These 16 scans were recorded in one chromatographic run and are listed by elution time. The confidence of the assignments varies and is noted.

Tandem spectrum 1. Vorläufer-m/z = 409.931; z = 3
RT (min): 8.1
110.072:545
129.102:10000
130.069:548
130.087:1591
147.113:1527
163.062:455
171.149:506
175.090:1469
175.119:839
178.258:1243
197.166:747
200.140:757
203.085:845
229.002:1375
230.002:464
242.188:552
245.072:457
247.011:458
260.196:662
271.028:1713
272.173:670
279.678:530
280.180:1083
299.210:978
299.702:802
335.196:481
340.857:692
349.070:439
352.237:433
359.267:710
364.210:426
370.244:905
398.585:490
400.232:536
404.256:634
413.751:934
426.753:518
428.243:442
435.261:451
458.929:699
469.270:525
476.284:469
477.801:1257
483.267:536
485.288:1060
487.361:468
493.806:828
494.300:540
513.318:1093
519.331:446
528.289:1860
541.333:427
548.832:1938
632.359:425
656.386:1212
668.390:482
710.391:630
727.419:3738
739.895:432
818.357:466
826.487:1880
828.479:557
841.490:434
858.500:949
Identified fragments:
129.10: y1-H2O
130.09: y1-NH3
147.11: y1
485.29: y8-NH3++
858.50: y7
493.81: y8++
299.70: y5-NH3++
359.27: y3
260.20: y2
404.26: prec-NH3+++
242.19: b2
426.75: b7-NH3++
476.28: b8-NH3++
487.36: y4
435.26: b7++
841.49: y7-NH3
541.33: b9++
Top candidate: KLKQDQKVLK - 95%
Bonds covered: 6 of 9 | Source protein: Neugrin (NGRN, Q9NPE2) | Organism: Homo sapiens | Residues whose order the peaks leave open: K1-L2, Q4-Q6

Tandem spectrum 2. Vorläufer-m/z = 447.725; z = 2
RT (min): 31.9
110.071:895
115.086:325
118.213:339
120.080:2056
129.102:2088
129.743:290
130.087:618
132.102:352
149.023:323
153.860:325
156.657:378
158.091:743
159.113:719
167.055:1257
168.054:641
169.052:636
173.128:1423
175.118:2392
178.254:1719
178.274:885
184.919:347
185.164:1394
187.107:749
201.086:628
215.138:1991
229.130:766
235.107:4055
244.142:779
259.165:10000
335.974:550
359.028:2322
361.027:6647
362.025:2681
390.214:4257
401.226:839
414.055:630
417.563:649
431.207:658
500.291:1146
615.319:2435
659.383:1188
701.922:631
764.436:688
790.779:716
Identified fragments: nothing assigned
Top candidate: unassigned

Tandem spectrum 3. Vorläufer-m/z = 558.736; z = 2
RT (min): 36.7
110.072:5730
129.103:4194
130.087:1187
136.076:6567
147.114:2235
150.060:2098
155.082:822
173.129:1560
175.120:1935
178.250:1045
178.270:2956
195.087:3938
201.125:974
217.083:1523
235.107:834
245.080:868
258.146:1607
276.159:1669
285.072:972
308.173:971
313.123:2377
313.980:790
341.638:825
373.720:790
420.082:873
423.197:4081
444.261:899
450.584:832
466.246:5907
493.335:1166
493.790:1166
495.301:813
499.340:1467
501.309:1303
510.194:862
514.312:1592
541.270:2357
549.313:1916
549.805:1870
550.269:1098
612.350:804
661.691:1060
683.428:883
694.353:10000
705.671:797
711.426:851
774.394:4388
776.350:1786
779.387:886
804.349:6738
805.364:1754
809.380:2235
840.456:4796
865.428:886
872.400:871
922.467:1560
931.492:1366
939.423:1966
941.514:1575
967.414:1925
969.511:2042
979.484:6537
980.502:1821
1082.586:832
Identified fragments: nothing assigned
Top candidate: not identified

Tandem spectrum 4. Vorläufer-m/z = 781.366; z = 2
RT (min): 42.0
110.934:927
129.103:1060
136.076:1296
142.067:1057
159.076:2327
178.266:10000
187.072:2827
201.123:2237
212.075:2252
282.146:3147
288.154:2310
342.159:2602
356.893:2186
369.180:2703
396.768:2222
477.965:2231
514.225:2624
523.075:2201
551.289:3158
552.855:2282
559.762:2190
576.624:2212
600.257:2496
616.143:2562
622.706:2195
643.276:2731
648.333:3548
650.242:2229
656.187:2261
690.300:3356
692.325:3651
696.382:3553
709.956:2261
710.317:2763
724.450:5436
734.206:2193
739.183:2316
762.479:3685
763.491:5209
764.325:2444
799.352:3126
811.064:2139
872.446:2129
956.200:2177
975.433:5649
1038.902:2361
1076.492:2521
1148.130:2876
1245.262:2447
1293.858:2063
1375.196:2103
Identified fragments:
975.43: y10
690.30: y7
1076.49: y11
159.08: y2-H2O
288.15: b3
201.12: b2
872.45: b9
Top candidate: TVSPTTPTSPTEGEAS - 90%
Bonds covered: 5 of 15 | Source protein: Cytoplasmic dynein 1 light intermediate chain 1 (DYNC1LI1, Q9Y6G9) | Organism: Homo sapiens | Residues whose order the peaks leave open: T1-V2, P4-T5, P7-S9, P10-S16

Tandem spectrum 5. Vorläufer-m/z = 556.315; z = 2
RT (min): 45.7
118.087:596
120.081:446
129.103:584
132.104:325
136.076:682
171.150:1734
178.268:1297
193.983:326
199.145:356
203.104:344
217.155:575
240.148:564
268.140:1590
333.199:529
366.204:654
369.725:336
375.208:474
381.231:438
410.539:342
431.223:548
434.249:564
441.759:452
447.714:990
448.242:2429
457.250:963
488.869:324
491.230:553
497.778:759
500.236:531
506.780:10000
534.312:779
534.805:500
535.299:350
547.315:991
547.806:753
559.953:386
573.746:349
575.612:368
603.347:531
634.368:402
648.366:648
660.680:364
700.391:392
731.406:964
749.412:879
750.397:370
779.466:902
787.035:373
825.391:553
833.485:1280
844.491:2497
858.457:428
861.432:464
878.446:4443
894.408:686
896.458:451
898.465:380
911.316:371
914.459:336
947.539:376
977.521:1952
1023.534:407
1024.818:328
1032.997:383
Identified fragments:
878.45: b7-NH3
844.49: y7
448.24: b7++
977.52: b8-NH3
268.14: b2
547.32: prec-H2O++
731.41: y6
749.41: b6-NH3
497.78: b8++
547.81: prec-NH3++
366.20: y6++
648.37: b5-NH3
118.09: y1
217.16: y2
240.15: a2
603.35: y5
333.20: b5++
375.21: b6-NH3++
199.15: y2-H2O
Top candidate: (pyro)-QRLQRTEVV - 98%
Bonds covered: 6 of 8 | Source protein: Protein regulator of cytokinesis 1 (PRC1, O43663) | Organism: Homo sapiens | Residues whose order the peaks leave open: Q1-R2, T6-E7

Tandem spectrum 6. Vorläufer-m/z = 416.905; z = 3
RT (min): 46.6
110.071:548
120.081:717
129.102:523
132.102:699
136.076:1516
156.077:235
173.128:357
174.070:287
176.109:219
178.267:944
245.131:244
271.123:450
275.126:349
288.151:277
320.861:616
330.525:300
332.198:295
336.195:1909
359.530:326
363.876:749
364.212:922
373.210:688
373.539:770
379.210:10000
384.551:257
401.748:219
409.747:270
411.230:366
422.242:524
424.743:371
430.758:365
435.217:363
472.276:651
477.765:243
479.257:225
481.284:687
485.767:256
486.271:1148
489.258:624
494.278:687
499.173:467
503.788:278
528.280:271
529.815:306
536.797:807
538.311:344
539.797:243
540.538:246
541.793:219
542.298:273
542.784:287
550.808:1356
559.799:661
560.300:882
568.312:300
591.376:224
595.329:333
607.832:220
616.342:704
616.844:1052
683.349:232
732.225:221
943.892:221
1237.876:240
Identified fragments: nothing assigned
Top candidate: unknown

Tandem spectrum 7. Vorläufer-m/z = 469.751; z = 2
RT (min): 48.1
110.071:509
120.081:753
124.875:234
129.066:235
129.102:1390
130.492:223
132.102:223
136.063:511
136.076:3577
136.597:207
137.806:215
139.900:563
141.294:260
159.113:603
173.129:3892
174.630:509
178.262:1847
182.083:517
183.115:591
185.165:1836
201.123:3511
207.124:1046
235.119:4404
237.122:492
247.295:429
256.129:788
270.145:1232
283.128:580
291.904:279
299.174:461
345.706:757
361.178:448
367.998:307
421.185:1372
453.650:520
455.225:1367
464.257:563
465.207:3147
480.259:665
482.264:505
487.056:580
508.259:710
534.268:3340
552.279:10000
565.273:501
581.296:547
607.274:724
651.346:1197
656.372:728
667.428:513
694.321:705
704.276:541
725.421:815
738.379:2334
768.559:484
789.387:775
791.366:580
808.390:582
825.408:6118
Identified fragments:
552.28: y5
825.41: y8
235.12: internal PH
173.13: a2
201.12: b2
534.27: y5-H2O
738.38: y7
421.19: internal PHGE
455.23: y4
270.15: b3-H2O
651.35: y6
207.12: internal PH-CO
789.39: b8-H2O
183.12: b2-H2O
110.07: imm. H
132.10: y1
Top candidate: ISSVPHGEL - 98%
Bonds covered: 6 of 8 | Source protein: Spatacsin (SPG11, Q96JI7) | Organism: Homo sapiens | Residues whose order the peaks leave open: H6-E8

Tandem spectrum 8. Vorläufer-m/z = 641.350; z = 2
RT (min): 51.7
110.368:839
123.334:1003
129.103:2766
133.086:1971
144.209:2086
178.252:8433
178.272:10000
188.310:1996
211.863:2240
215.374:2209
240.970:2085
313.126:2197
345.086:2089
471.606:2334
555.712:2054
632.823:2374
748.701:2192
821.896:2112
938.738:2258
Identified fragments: nothing assigned
Top candidate: not identified

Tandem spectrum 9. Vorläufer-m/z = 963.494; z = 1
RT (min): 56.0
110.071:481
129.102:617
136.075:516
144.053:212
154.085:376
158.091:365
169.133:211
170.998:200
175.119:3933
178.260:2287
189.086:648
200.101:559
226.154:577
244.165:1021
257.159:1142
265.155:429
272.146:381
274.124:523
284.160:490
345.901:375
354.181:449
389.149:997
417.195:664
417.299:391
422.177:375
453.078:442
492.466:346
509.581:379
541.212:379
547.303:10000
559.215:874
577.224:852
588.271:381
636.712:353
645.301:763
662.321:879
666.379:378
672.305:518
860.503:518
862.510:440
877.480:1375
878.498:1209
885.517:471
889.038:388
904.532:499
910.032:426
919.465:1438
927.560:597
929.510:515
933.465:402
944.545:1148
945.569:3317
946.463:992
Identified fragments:
547.30: y5
175.12: y1
389.15: internal IDCG
946.46: prec-NH3
662.32: y6
559.22: b6-H2O
577.22: b6
645.30: y6-NH3
417.20: b4
189.09: b2
672.31: b7-H2O
Top candidate: STIDCGLVR - 95%
Bonds covered: 5 of 8 | Source protein: Mitochondrial import inner membrane translocase subunit Tim17-B (TIMM17B, O60830) | Organism: Homo sapiens | Residues whose order the peaks leave open: S1-T2, C5-G6, L7-V8

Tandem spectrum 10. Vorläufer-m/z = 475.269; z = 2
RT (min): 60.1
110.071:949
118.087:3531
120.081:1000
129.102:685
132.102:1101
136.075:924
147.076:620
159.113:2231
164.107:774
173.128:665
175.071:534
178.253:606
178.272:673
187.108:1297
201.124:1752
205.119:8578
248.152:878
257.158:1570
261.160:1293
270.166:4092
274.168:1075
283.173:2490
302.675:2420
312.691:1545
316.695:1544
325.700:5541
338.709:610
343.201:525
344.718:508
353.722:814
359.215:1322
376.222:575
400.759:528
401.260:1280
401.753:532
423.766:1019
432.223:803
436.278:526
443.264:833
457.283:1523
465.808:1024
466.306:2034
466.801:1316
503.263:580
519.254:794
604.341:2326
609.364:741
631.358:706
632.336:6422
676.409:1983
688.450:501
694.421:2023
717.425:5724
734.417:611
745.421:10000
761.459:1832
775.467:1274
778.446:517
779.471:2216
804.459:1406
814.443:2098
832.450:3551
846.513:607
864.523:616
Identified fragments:
745.42: b7
205.12: y2
632.34: b6
717.43: a7
832.45: b8
118.09: y1
604.34: a6
814.44: b8-H2O
804.46: a8
187.11: y2-H2O
775.47: y7
432.22: b4
519.25: b5
147.08: a2
175.07: b2
Top candidate: SSTRSLLSV - 95%
Bonds covered: 6 of 8 | Source protein: Phosphoinositide 3-kinase adapter protein 1 (PIK3AP1, Q6ZUJ8) | Organism: Homo sapiens | Residues whose order the peaks leave open: T3-R4

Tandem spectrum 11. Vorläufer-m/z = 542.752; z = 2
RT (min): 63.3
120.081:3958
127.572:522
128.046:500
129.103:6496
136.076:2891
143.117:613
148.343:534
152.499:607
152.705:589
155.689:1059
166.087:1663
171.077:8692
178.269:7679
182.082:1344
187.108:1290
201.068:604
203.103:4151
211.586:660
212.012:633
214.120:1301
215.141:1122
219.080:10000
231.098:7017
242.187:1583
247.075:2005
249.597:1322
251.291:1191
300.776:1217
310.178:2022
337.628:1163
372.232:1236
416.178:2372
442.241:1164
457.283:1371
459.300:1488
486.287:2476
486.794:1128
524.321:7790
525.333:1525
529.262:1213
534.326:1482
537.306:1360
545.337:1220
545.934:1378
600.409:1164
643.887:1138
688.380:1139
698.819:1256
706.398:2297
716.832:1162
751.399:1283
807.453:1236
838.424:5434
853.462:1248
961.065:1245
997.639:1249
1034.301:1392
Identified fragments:
219.08: a2
838.42: y7
136.08: imm. Y
416.18: internal SDVN
310.18: y2
247.08: b2
537.31: y4
182.08: y1
751.40: y6
Top candidate: DMSDVNLKY - 90%
Bonds covered: 5 of 8 | Source protein: Microtubule-actin cross-linking factor 1, isoforms 1/2/3/4/5 (MACF1, Q9UPN3) | Organism: Homo sapiens | Residues whose order the peaks leave open: D1-M2, D4-V5, N6-L7

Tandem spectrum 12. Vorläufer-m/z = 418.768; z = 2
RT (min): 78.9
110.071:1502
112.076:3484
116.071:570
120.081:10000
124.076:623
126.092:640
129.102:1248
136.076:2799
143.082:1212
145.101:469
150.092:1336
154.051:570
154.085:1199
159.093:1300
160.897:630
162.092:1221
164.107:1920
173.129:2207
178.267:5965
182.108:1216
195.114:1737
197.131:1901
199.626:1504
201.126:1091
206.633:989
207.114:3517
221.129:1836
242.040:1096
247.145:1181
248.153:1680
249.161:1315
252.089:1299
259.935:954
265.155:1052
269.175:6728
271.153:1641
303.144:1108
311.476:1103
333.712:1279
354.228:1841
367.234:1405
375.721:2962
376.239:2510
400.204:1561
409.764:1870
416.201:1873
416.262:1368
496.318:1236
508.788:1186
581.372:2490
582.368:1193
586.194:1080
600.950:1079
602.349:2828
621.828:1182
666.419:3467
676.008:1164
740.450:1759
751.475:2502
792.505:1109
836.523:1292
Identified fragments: nothing assigned
Top candidate: no reliable match

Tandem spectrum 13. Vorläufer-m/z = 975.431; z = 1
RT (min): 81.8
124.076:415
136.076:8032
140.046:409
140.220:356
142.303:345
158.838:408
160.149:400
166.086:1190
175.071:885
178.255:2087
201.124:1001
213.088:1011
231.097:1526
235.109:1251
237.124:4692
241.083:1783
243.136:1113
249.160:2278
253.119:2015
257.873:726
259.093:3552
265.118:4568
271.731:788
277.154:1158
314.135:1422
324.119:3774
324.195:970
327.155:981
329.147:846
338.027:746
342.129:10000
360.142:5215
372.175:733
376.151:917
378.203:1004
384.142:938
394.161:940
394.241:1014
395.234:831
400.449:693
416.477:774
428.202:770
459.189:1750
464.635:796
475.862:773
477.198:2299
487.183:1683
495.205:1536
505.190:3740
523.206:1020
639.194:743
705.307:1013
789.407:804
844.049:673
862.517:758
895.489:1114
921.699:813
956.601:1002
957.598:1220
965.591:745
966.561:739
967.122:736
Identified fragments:
136.08: imm. Y
360.14: b3
505.19: b4-H2O
259.09: b2
253.12: y2
231.10: a2
235.11: y2-H2O
166.09: y1
523.21: b4
705.31: b6-H2O
378.20: internal TYL
394.16: internal ETY
376.15: internal ETY-H2O
Top candidate: EETYLSSF - 90%
Bonds covered: 5 of 7 | Source protein: Exosome RNA helicase MTR4 (MTREX, P42285) | Organism: Homo sapiens | Residues whose order the peaks leave open: L5-S6

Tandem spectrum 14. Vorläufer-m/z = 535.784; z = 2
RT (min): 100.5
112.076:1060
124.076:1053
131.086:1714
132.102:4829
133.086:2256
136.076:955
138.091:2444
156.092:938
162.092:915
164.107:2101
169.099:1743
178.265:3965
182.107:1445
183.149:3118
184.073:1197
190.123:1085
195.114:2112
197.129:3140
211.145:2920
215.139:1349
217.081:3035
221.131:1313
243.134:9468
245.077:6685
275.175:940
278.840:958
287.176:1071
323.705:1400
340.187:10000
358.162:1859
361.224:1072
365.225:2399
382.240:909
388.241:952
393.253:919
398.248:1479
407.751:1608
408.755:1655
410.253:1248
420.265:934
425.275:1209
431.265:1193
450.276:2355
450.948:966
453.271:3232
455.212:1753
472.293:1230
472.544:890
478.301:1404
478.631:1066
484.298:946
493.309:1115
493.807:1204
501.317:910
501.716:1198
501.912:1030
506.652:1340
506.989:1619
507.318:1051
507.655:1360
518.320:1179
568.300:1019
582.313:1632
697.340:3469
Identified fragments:
340.19: internal ELP
243.13: y2-H2O
245.08: b2
132.10: y1
697.34: b6
453.27: internal ELPI
217.08: a2
358.16: b3
455.21: b4
582.31: internal PIEIE
568.30: b5
Top candidate: DELPIEIEL - 95%
Bonds covered: 6 of 8 | Source protein: E3 ubiquitin-protein transferase RMND5B (RMND5B, Q96G75) | Organism: Homo sapiens | Residues whose order the peaks leave open: D1-E2, I7-E8

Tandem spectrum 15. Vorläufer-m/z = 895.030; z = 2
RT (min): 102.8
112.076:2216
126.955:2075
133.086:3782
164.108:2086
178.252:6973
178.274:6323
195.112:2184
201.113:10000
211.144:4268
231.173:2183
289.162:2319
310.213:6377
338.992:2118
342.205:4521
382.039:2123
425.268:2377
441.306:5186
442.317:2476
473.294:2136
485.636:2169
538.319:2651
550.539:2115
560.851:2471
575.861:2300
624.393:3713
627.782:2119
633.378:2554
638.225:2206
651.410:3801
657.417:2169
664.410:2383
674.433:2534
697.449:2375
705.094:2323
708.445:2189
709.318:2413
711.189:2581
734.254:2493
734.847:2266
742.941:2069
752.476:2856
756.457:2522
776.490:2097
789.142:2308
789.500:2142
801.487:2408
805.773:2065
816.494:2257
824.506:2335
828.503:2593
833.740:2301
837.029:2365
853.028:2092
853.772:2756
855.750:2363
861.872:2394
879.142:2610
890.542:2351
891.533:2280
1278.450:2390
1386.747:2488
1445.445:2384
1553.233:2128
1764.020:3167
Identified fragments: nothing assigned
Top candidate: no peptide assigned

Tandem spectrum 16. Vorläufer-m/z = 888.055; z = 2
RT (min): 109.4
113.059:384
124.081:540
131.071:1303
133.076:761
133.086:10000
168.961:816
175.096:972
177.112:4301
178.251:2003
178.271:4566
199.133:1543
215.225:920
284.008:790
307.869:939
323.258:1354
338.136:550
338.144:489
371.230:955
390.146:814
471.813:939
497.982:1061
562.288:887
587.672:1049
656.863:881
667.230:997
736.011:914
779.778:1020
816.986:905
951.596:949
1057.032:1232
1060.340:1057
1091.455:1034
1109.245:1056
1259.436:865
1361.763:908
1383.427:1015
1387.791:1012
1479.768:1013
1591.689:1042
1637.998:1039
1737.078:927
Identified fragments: nothing assigned
Top candidate: unassigned

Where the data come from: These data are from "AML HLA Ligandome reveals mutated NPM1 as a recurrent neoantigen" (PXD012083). Sample source (organism): Homo sapiens. Conditions of this sample: clinical group: acute myeloid leukemia; extract: HLA-bound peptides (immunoprecipitation). No protease digestion was performed before the peptides were measured. Method used for fragmentation: HCD.